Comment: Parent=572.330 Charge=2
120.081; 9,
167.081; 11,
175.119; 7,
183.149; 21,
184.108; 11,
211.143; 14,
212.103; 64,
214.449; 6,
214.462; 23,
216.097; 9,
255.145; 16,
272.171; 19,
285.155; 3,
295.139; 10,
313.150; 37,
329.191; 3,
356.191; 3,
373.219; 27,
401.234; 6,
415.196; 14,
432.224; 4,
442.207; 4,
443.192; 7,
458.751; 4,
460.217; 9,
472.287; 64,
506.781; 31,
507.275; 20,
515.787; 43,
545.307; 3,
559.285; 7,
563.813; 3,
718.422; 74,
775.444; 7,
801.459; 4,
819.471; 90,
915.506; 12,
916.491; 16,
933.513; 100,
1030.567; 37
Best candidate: IPNTFVVTPR
Estimated probability: 99%
Mods: none | Backbone bonds with an ion: 8 of 9 | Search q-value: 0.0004 | Observed mass: 1142.645 Da
Annotated peaks:
120.081	immonium F
175.119	y1
183.149	a2
184.108	int PN-CO
211.143	b2
212.103	int PN
216.097	int NT
255.145	y2-NH3
272.171	y2
295.139	int PNT-H2O
313.150	int PNT
356.191	y3-NH3
373.219	y3
401.234	y7-H2O(2+)
458.751	y8-NH3(2+)
460.217	int PNTF
472.287	y4
506.781	y9-H2O(2+)
507.275	y9-NH3(2+)
515.787	y9(2+)
559.285	int PNTFV
563.813	p-NH3(2+)
718.422	y6
801.459	y7-H2O
819.471	y7
915.506	y8-H2O
916.491	y8-NH3
933.513	y8
1030.567	y9

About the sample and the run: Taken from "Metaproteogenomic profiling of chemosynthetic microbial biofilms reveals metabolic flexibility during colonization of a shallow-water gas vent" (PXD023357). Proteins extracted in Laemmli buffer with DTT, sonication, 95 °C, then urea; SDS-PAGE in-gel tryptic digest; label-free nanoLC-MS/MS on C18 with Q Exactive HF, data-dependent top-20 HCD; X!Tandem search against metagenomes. Experimental condition: organism: microbial mat metagenome (Epsilon- and Gammaproteobacteria); material: filamentous microbial biofilm; setting: shallow-water marine gas vent, about 3 m depth; extract: total protein, Laemmli buffer and urea, in-gel trypsin digest; method: label-free nanoLC-MS/MS, C18, Q Exactive HF, data-dependent acquisition. The proteins underwent trypsin digestion.